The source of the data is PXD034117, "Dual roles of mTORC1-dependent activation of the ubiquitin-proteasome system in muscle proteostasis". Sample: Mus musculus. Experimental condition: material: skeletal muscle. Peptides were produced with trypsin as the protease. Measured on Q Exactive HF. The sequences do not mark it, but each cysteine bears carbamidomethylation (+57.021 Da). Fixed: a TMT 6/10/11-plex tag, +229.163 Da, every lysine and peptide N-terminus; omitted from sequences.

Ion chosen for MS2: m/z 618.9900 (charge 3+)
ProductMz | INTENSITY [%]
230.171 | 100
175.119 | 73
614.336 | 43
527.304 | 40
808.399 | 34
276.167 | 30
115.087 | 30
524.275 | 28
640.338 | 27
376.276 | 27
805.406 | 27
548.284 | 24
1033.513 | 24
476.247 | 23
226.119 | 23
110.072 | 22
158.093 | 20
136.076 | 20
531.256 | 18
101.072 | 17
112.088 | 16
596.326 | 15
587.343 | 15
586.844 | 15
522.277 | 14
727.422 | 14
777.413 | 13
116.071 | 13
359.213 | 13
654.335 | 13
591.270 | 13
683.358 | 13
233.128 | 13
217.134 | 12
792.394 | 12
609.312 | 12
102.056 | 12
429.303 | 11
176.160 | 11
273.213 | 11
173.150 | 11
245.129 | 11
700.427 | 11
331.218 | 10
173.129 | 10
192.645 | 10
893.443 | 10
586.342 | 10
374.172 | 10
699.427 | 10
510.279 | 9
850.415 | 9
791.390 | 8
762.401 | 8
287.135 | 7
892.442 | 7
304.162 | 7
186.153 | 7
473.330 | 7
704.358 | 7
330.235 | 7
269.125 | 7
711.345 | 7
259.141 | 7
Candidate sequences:
#1 EYSGRPQPYPFER [probable]
Theoretical neutral mass: 1853.9263 Da
Share of listed intensity explained: 47%
Bond coverage: 10 of 12
From protein: Mitochondrial coenzyme A transporter SLC25A42 (Slc25a42, Q8R0Y8)
Organism: Mus musculus
Observed mass: 1853.948 Da
Residues the ladder does not order: G4-R5, P6-Q7
Fragment matches: 101.072 = imm(Q), 102.056 = imm(E), 112.088 = imm(R-NH3), 136.076 = imm(Y), 158.093 = y(1)-NH3, 175.119 = y(1), 226.119 = y(3)++, 230.171 = tag ion, 287.135 = y(2)-NH3, 304.162 = y(2), 331.218 = a(1), 359.213 = b(1), 374.172 = int PFE, 522.277 = b(2), 524.275 = b(7)++, 531.256 = y(4)-NH3, 548.284 = y(4), 609.312 = b(3), 654.335 = b(9)++, 711.345 = y(5), 805.406 = b(5)-NH3, 808.399 = y(6), 1033.513 = y(8)